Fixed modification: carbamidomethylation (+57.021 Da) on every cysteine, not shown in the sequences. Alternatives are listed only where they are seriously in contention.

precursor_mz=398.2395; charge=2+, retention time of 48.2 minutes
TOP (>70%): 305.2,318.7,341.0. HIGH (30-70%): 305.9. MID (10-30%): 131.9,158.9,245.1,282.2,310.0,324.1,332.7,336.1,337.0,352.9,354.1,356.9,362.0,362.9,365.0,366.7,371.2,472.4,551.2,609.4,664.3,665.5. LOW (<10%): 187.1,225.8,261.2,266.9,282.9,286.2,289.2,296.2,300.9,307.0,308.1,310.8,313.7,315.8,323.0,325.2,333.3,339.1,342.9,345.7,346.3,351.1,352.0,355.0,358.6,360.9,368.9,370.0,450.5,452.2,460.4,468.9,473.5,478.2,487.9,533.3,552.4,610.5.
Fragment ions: 131.9 [y1], 158.9 [a2], 187.1 [b2], 245.1 [y2], 305.2 [y5^2], 324.1 [b3], 341.0 [y6^2], 452.2 [b4], 472.4 [y4], 473.5 [y4 M+1], 533.3 [b5-18], 551.2 [b5], 552.4 [b5 M+1], 609.4 [y5], 610.5 [y5 M+1], 664.3 [b6]
Shortlist: {"DAHKVLL": "very strong, 99%"}
Modified residues: none
Formula: C36H62N10O10
Monoisotopic mass: 794.4650 Da
Mass error: -0.7 ppm
Explained intensity: 39%
Cleavages seen: 6 of 6
Organism: Schizosaccharomyces pombe
Precursor neutral mass: 794.464 Da
Stretches of unproven order: none

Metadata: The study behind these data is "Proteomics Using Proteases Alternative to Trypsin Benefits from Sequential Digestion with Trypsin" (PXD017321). Species of origin: Schizosaccharomyces pombe OY26. The instrument was LTQ Orbitrap Elite, and the fragmentation method was CID. Fragments were measured at unit resolution, so match them within 0.5 m/z.